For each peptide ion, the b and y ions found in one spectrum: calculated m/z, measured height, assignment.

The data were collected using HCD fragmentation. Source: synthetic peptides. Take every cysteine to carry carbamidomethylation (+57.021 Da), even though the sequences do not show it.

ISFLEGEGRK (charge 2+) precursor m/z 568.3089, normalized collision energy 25
147.113 15 y1
201.123 21 b2
348.192 27 b3
360.235 13 y3
394.717 10 y7++
461.276 10 b4
468.251 100 y8++
489.278 7 y4
495.256 3 b9++
511.767 74 y9++
546.299 72 y5
590.318 13 b5
675.342 76 y6
788.426 38 y7
935.495 30 y8
1022.527 17 y9

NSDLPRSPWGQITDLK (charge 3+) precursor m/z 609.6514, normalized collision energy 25
147.113 4 y1
202.082 24 b2
260.197 11 y2
317.109 16 b3
430.193 8 b4
476.271 5 y4
529.287 2 y9++
555.770 2 b10++
589.356 7 y5
650.854 3 y11++
699.380 100 y12++
717.414 2 y6
755.922 31 y13++
770.379 2 b7
774.436 13 y7
784.379 2 b14++
813.436 70 y14++
856.952 19 y15++
1053.511 1 b9

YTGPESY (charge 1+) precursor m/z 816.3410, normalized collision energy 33
182.081 34 y1
269.113 57 y2
398.156 8 y3
419.193 26 b4
495.209 82 y4
548.235 50 b5
552.230 45 y5
635.267 48 b6
653.278 100 y6

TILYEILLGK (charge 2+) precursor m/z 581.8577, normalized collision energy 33
147.113 4 y1
204.134 15 y2
215.139 70 b2
317.218 26 y3
328.223 10 b3
430.302 24 y4
491.286 7 b4
543.386 16 y5
672.429 29 y6
835.492 59 y7
948.576 100 y8

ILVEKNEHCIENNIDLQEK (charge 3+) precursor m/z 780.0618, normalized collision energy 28
147.113 13 y1
227.175 95 b2
517.298 32 y4
562.282 36 b9++
618.824 11 b10++
632.325 30 y5
683.345 29 b11++
756.859 16 y12++
797.388 13 b13++
859.452 13 y7
911.444 47 b15++
942.449 35 y15++
963.526 14 b8
973.495 41 y8
1006.971 49 y16++
1056.505 100 y17++
1102.537 32 y9
1215.622 18 y10

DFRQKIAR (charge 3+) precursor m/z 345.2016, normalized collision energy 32
175.119 44 y1
180.124 3 y3++
246.156 100 y2
263.103 3 b2
359.240 82 y3
386.251 28 y6++
419.204 16 b3
459.785 21 y7++
487.335 8 y4
547.262 7 b4
615.394 5 y5
675.357 16 b5

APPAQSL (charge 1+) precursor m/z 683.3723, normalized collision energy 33
132.102 4 y1
169.097 24 b2
219.134 2 y2
266.150 8 b3
337.187 14 b4
347.193 14 y3
418.230 4 y4
465.246 12 b5
515.282 100 y5
552.278 6 b6
612.335 2 y6

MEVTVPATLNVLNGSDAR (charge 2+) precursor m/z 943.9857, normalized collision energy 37
175.119 6 y1
246.156 35 y2
261.090 57 b2
360.159 13 b3
461.206 8 b4
505.237 5 y5
619.279 4 y6
732.363 8 y7
831.432 5 y8
945.475 8 y9
1058.559 6 y10
1159.607 6 y11
1230.644 4 y12
1327.696 100 y13
1426.765 3 y14
1527.812 4 y15

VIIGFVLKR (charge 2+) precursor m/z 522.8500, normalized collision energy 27
175.119 12 y1
213.160 59 b2
303.214 2 y2
326.244 6 b3
331.721 2 y5++
360.232 6 y6++
383.265 3 b4
416.298 5 y3
416.774 93 y7++
473.316 16 y8++
515.366 9 y4
530.334 3 b5
629.402 3 b6
662.435 12 y5
719.456 50 y6
832.540 100 y7

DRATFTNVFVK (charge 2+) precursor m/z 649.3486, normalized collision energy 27
147.113 47 y1
246.181 40 y2
272.135 5 b2
343.172 2 b3
393.250 27 y3
403.693 10 b7++
444.220 5 b4
453.227 38 b8++
492.318 4 y4
526.762 18 b9++
576.296 4 b10++
591.289 3 b5
591.835 100 y10++
606.361 3 y5
692.336 3 b6
707.409 5 y6
806.379 37 b7
854.477 3 y7
905.448 69 b8
955.525 5 y8
1026.562 8 y9
1052.516 71 b9
1151.584 48 b10

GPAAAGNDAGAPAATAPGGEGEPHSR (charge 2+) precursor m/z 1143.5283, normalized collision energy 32
155.081 4 b2
175.119 5 y1
226.119 11 b3
262.151 8 y2
297.156 13 b4
368.193 15 b5
399.210 2 y3
425.214 7 b6
496.263 56 y4
539.257 3 b7
625.305 2 y5
654.284 13 b8
682.327 17 y6
717.342 5 y15++
725.321 6 b9
752.861 1 y16++
782.343 5 b10
811.369 3 y7
853.380 18 b11
868.391 5 y8
925.412 6 y9
950.433 2 b12
959.936 2 y21++
995.454 2 y22++
1021.470 4 b13
1022.465 86 y10
1030.973 2 y23++
1092.507 3 b14
1093.502 27 y11
1193.555 3 b15
1194.550 25 y12
1264.592 5 b16
1265.587 20 y13
1336.624 4 y14
1433.677 100 y15
1504.714 10 y16
1561.735 21 y17
1632.772 13 y18
1747.799 5 y19
1861.842 2 y20
1918.864 5 y21
1989.901 2 y22

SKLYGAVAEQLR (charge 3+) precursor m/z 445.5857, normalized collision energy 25
175.119 8 y1
208.634 1 y3++
216.134 3 b2
273.156 1 y4++
288.203 8 y2
308.674 13 y5++
310.674 3 b6++
329.218 1 b3
358.208 5 y6++
360.208 2 b7++
416.262 29 y3
492.282 1 b4
545.304 53 y4
549.303 5 b5
616.341 100 y5
620.340 69 b6
715.410 7 y6
719.409 24 b7
790.446 5 b8
843.468 1 y8

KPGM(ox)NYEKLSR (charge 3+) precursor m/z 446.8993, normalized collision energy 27
175.119 2 y1
226.155 2 b2
252.169 3 y4++
262.151 5 y2
375.235 13 y3
455.243 1 y7++
503.330 11 y4
528.761 3 y8++
544.255 3 b5
557.271 14 y9++
605.798 100 y10++
632.373 7 y5
707.318 2 b6
795.436 2 y6
836.361 3 b7
909.479 2 y7